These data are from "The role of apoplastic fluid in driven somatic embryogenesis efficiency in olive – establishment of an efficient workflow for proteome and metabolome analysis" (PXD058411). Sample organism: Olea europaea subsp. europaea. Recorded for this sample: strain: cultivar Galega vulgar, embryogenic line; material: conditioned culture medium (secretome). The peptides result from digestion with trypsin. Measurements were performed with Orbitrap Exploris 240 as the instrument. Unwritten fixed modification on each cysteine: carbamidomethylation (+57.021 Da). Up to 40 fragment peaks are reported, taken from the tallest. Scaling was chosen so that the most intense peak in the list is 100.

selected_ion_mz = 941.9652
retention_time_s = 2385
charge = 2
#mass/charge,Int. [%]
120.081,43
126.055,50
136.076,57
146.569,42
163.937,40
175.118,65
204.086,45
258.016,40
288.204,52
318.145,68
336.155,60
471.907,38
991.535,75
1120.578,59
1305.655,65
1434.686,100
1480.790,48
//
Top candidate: YATIENAETFNNNLIR (90%)
PTMs: none | Elemental formula: C82H127N23O28 | Calculated mass: 1881.9221 Da | Error: -3.3 ppm | Cleavages seen: 7 of 15 | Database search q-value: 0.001 | Protein match: Glucan endo-1,3-beta-glucosidase 4-like (OLEA9_A109095, A0A8S0S9H9) | Residues: 177-192 | Species: Olea europaea | Cleavage: one end was not made by the enzyme
Matched peaks: 175.118 [y1], 288.204 [y2], 991.535 [y8], 1120.578 [y9], 1305.655 [y11], 1434.686 [y12], 336.155 [b3], 318.145 [b3-H2O], 120.081 [immonium F], 136.076 [immonium Y]